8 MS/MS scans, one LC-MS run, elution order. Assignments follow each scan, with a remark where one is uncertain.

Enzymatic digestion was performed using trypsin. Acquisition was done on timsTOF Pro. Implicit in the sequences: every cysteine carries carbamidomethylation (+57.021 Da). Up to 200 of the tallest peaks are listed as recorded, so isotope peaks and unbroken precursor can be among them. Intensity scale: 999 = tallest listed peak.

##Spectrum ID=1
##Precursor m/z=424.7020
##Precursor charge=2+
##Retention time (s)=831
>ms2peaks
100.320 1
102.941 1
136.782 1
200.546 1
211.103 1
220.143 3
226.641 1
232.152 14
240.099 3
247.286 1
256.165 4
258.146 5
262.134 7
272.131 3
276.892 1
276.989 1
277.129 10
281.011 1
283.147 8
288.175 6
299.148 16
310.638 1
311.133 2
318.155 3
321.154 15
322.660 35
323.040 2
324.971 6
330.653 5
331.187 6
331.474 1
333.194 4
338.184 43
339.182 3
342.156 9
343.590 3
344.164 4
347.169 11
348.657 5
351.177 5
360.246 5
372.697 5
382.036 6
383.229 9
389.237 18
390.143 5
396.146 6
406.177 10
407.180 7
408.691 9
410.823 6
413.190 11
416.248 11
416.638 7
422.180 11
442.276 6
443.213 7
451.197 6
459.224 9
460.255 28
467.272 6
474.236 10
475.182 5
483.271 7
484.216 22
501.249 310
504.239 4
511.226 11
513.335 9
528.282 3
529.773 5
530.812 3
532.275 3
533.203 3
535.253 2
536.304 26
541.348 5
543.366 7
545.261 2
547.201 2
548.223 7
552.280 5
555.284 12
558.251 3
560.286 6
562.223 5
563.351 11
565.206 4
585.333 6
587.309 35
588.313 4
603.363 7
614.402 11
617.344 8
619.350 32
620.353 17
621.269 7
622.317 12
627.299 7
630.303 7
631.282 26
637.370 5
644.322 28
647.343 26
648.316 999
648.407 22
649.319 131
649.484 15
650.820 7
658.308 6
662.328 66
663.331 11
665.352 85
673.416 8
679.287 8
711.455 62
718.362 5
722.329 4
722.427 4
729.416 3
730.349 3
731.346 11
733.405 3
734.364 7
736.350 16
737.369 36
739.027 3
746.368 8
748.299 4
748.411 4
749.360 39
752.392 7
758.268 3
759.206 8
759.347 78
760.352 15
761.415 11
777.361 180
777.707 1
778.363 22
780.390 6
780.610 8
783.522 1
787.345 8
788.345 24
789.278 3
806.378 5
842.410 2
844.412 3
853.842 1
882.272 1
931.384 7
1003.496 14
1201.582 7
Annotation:
m/z 272.131: y2-H2O
m/z 347.169: y3
m/z 460.255: y4
m/z 484.216: b5-H2O
m/z 630.303: y6-H2O
m/z 631.282: y6-NH3
m/z 648.316: y6
m/z 649.319: y6 isotope
m/z 759.347: y7-H2O
m/z 760.352: y7-H2O isotope
m/z 777.361: y7
m/z 778.363: y7 isotope
Sequence: AEMGLGDR (medium)
Measured neutral mass: 847.389 Da

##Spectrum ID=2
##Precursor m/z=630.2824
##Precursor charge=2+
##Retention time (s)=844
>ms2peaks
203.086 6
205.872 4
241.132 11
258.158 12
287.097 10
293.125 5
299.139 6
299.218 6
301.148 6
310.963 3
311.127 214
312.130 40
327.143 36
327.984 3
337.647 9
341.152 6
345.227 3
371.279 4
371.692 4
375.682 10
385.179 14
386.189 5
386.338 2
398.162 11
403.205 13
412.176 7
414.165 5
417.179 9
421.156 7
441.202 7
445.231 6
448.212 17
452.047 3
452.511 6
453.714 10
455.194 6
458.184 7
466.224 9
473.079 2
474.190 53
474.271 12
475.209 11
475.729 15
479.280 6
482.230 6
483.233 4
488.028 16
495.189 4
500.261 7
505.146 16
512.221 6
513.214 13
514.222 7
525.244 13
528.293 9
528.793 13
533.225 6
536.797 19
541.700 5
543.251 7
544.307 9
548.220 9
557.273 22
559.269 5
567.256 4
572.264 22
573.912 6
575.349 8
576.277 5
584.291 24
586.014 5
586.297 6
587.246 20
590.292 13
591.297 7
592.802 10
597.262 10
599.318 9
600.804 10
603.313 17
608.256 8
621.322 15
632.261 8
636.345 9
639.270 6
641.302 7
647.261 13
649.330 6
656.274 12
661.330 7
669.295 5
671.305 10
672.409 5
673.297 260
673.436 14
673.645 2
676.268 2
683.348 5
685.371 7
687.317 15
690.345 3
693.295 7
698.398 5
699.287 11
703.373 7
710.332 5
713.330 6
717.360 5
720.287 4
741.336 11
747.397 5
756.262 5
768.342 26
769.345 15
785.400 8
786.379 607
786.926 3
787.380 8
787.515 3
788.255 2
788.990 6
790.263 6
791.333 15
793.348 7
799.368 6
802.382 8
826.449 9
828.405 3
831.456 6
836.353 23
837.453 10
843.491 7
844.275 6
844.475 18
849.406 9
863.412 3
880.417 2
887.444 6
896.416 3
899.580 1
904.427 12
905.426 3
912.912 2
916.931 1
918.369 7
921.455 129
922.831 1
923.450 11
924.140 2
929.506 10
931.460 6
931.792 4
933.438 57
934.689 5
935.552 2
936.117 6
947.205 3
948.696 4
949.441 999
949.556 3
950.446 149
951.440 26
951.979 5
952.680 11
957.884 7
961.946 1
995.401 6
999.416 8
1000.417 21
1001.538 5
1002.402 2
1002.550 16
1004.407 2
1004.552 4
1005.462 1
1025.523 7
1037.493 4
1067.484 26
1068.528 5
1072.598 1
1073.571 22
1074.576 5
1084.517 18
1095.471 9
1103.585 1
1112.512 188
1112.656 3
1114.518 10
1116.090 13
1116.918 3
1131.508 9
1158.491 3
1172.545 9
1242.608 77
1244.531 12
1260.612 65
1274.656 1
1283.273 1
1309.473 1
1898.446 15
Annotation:
m/z 311.127: y2
m/z 312.130: y2 isotope
m/z 474.190: y3
m/z 786.379: b8
m/z 787.380: b8 isotope
m/z 921.455: a9
m/z 949.441: b9
m/z 950.446: b9 isotope
m/z 1084.517: a10
m/z 1112.512: b10
m/z 1172.545: y10
Sequence: SAALWADAYYE (fairly high)
Precursor mass error: -0.3 ppm
Measured neutral mass: 1258.550 Da

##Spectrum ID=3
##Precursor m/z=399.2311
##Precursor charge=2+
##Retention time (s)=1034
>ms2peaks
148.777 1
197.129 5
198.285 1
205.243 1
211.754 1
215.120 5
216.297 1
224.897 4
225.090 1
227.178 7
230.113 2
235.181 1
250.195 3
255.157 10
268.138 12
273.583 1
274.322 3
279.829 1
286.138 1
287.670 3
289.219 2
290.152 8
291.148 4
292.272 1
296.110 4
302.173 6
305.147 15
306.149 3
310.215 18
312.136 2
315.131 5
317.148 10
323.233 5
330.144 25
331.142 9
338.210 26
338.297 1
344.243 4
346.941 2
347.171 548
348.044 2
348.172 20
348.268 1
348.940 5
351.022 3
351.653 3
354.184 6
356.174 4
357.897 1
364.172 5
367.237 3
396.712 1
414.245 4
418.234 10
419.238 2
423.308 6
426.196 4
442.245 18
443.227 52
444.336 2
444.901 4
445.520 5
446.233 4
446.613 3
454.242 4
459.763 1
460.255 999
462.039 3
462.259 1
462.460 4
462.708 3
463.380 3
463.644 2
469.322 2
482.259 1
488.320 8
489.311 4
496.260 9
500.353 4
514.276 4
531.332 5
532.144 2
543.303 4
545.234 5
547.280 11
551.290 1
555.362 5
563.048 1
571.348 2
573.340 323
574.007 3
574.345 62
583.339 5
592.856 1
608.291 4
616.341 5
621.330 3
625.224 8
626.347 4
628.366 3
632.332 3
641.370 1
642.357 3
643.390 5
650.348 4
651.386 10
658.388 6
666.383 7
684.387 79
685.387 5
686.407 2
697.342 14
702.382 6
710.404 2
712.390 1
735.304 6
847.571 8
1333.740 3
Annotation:
m/z 197.129: a2
m/z 310.215: a3
m/z 338.210: b3
m/z 443.227: y4-NH3
m/z 460.255: y4
m/z 573.340: y5
m/z 574.345: y5 isotope
m/z 686.407: y6
Sequence: (-17.03)-QLLGQQK (fairly high)
Precursor mass error: +4.2 ppm
Measured neutral mass: 796.448 Da

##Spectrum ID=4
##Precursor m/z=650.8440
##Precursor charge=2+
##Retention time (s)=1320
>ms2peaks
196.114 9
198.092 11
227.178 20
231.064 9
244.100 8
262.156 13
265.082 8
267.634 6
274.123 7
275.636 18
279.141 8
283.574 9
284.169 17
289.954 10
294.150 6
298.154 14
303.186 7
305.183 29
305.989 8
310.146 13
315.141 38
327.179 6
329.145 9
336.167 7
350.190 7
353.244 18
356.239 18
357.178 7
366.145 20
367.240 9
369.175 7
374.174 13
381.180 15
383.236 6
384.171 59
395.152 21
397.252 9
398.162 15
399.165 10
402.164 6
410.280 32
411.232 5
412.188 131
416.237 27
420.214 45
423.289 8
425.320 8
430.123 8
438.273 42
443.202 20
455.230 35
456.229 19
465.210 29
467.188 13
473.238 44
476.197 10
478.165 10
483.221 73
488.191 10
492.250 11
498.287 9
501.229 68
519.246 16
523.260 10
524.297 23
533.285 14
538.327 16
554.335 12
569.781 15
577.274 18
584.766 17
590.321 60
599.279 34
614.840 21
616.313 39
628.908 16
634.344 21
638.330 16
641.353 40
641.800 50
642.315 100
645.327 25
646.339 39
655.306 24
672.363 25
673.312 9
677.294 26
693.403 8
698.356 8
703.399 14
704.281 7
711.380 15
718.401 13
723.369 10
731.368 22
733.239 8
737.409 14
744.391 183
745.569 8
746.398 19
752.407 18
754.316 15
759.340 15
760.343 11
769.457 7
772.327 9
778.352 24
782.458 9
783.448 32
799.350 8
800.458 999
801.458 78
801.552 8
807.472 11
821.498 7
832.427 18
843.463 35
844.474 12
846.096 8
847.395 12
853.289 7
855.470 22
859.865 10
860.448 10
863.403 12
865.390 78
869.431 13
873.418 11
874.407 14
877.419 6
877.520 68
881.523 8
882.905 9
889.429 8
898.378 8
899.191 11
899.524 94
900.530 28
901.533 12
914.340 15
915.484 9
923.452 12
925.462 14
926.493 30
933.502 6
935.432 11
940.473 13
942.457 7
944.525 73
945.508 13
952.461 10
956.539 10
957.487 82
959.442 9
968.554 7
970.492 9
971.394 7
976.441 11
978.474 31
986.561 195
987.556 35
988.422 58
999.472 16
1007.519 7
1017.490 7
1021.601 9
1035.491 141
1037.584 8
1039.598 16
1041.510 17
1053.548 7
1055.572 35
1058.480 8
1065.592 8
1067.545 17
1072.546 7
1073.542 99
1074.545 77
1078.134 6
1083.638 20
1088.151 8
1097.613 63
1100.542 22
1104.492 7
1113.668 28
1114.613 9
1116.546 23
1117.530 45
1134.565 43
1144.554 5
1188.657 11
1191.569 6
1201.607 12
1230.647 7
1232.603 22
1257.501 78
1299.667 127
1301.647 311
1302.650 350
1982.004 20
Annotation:
m/z 357.178: int. VAAD
m/z 369.175: b4-NH3
m/z 420.214: y4
m/z 473.238: y5-H2O
m/z 483.221: b5-H2O
m/z 501.229: b5
m/z 590.321: y6
m/z 642.315: parent-NH3²⁺
m/z 703.399: y7
m/z 711.380: b7
m/z 782.458: y8-H2O
m/z 800.458: y8
m/z 801.458: y8 isotope
m/z 915.484: y9
m/z 1067.545: b11
m/z 1073.542: y11
m/z 1074.545: y11 isotope
Sequence: LNGTDPIVAADSK (high)
Precursor mass error: +4.9 ppm
Measured neutral mass: 1299.673 Da

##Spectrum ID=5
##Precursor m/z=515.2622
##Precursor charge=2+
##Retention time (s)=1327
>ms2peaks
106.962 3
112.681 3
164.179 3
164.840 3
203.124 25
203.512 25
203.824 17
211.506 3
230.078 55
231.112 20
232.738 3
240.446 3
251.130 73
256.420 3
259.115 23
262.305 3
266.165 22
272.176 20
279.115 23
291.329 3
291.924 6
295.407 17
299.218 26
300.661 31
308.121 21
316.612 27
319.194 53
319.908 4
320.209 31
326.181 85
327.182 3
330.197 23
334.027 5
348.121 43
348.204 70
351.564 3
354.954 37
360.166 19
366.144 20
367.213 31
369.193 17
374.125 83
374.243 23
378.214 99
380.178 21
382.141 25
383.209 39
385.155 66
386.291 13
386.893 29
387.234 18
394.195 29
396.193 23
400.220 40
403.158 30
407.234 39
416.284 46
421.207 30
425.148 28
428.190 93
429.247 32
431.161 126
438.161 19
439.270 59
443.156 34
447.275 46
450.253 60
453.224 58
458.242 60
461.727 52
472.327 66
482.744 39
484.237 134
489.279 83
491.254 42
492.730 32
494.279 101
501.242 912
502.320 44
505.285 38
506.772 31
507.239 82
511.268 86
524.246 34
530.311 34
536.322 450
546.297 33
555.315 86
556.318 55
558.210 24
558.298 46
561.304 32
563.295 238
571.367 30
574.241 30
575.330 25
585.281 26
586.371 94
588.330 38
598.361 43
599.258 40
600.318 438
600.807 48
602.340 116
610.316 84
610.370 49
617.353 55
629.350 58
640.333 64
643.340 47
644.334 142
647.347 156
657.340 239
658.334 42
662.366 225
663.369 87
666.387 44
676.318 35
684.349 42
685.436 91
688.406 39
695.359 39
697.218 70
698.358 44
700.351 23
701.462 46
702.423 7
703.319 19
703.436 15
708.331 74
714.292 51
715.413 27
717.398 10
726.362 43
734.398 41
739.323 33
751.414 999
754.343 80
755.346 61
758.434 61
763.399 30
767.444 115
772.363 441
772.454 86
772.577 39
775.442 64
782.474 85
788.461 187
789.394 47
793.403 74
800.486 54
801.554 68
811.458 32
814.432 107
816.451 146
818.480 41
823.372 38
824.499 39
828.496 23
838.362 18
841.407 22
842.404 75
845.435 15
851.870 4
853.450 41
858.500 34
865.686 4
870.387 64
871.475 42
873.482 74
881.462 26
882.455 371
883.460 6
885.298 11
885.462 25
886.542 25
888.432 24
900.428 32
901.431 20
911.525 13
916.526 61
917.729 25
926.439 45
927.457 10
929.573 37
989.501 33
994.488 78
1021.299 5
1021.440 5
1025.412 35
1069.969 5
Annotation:
m/z 279.115: b2
m/z 524.246: y4
m/z 563.295: b5
m/z 726.362: b6
m/z 751.414: y6
m/z 882.455: y7
m/z 883.460: y7 isotope
Sequence: FMKVGYER (fairly high)
Precursor mass error: -1.4 ppm
Measured neutral mass: 1028.510 Da

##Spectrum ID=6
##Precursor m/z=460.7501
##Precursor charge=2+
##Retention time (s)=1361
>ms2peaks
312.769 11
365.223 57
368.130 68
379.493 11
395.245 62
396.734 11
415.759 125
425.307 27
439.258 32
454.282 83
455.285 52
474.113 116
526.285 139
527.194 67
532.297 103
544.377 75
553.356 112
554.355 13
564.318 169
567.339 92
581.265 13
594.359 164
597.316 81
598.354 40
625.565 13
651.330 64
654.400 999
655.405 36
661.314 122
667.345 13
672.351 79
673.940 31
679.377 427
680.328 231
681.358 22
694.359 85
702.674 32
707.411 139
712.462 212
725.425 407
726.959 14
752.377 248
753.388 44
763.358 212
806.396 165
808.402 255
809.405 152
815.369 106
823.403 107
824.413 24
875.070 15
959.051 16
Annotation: none
Sequence: unassigned
Measured neutral mass: 919.486 Da

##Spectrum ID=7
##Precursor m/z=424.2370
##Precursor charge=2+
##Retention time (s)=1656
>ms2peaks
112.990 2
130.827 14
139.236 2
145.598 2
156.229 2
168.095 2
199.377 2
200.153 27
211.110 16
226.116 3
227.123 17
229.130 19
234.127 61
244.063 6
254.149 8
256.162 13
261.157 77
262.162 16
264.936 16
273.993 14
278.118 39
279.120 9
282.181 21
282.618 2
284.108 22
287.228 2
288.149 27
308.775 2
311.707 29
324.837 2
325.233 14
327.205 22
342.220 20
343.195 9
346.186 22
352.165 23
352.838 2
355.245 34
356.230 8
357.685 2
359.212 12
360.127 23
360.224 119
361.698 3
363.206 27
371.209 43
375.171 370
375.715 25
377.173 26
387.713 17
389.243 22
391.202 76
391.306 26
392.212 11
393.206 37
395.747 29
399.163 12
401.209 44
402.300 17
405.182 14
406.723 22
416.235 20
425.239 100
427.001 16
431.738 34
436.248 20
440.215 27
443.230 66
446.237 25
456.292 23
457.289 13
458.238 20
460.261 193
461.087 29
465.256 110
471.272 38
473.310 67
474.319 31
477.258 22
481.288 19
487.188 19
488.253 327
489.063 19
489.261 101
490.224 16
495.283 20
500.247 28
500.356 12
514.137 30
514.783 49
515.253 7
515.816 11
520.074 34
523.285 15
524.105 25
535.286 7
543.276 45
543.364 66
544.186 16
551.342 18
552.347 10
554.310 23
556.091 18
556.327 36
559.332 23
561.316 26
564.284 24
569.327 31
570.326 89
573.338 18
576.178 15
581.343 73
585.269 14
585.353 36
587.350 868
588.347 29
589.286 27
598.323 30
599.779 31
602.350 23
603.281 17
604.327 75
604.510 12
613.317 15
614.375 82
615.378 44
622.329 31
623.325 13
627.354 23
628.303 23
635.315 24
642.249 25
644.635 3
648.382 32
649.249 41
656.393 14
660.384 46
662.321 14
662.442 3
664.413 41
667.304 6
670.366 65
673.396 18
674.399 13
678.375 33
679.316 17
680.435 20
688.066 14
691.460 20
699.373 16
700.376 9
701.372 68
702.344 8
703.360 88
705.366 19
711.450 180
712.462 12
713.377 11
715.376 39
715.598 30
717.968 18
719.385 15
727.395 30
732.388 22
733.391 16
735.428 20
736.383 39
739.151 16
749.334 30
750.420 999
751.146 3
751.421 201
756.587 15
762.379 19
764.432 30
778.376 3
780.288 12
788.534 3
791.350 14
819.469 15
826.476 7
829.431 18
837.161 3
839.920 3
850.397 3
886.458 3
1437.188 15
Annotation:
m/z 261.157: y2
m/z 262.162: y2 isotope
m/z 327.205: int. NIV
m/z 343.195: y3-NH3
m/z 360.224: y3
m/z 375.171: b3
m/z 456.292: y4-NH3
m/z 460.261: a4
m/z 473.310: y4
m/z 488.253: b4
m/z 489.261: b4 isotope
m/z 570.326: y5-NH3
m/z 587.350: y5
m/z 701.372: b6
Sequence: LM(+15.99)NIVNK (low)
Measured neutral mass: 846.459 Da

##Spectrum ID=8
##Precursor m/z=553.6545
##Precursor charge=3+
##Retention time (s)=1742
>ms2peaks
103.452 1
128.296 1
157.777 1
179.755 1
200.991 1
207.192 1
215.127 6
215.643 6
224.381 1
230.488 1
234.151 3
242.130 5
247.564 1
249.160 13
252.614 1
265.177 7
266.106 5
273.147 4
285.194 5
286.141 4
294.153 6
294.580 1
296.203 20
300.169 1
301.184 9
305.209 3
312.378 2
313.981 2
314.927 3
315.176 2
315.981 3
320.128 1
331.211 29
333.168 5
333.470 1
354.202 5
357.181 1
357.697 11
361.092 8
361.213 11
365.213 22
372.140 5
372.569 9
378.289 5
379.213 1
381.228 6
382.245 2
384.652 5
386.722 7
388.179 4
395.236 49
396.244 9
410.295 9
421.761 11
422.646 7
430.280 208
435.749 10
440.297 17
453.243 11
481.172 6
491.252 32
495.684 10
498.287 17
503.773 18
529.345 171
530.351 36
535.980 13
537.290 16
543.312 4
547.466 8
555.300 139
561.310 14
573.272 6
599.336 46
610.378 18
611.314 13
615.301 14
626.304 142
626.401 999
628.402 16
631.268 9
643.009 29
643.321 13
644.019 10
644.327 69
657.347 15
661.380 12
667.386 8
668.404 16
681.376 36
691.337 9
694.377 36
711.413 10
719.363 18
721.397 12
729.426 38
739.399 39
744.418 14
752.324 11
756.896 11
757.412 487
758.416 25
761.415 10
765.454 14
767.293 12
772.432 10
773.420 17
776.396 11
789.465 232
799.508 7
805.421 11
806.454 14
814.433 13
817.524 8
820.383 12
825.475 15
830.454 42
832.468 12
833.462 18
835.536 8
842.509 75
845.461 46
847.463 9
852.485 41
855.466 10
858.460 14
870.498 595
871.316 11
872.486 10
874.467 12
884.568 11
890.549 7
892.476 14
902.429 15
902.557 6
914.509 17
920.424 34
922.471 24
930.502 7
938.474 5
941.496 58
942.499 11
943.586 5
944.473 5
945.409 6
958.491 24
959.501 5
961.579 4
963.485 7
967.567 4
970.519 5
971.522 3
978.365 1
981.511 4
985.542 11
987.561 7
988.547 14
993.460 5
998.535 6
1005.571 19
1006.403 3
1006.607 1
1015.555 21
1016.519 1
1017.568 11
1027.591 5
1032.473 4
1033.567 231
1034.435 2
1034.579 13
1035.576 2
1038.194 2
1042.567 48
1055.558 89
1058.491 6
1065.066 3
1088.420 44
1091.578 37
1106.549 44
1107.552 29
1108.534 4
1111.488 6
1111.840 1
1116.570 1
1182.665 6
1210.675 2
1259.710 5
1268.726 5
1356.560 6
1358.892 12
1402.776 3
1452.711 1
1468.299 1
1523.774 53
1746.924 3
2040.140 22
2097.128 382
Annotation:
m/z 265.177: y5²⁺
m/z 386.722: y7-NH3²⁺
m/z 395.236: y7²⁺
m/z 529.345: y5
m/z 530.351: y5 isotope
m/z 626.304: b5-H2O
m/z 644.327: b5
m/z 739.399: b6-H2O
m/z 757.412: b6
m/z 758.416: b6 isotope
m/z 772.432: y7-NH3
m/z 789.465: y7
m/z 852.485: b7-H2O
m/z 870.498: b7
m/z 902.557: y8
Sequence: AWLLCLLM(+15.99)LGLALR (very low)
Measured neutral mass: 1657.942 Da